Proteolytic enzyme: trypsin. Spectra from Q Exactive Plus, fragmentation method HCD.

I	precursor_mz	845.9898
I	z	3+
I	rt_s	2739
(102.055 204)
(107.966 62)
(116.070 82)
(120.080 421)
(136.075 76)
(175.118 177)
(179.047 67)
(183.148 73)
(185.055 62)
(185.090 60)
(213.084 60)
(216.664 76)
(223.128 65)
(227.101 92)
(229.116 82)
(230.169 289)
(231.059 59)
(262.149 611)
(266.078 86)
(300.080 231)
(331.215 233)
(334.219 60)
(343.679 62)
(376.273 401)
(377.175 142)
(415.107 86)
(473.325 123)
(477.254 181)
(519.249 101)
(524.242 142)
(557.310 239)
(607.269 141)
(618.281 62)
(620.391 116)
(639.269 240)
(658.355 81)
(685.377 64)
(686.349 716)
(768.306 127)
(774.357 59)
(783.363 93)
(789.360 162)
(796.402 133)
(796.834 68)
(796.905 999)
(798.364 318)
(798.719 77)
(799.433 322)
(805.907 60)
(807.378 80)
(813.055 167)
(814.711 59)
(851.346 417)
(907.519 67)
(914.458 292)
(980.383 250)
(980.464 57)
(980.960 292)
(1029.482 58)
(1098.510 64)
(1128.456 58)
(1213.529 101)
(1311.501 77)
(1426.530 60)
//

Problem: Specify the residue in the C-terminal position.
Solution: R = arginine.

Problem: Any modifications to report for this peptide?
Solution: Yes, modified as follows: a TMT 6/10/11-plex tag on the N-terminus, phosphorylation on S8 and phosphorylation on T12.

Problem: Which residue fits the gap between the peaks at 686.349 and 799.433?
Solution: Peak-to-peak difference 113.084; matches leucine or isoleucine (L/I), residue mass 113.084.

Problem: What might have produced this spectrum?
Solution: (tmt)-TPEELDDS(ph)DFET(ph)EDFDSR 99%

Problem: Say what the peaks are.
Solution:
686.35,b4
262.15,y2
120.08,imm. F
851.35,y7-H3PO4
799.43,b5
914.46,b6
230.17,tag ion
980.38,y8-H3PO4
639.27,y5
557.31,b3
331.22,b1
102.06,imm. E
175.12,y1
377.18,y3
524.24,y4
768.31,y6
1213.53,b9-H3PO4
227.10,int. PE
229.12,int. LD
658.36,a4
1311.50,b9
1098.51,b8-H3PO4
231.06,int. DD
1029.48,b7

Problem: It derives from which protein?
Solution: Catenin alpha-1 (ctnna1, Q9PVF8), residues 634 to 651.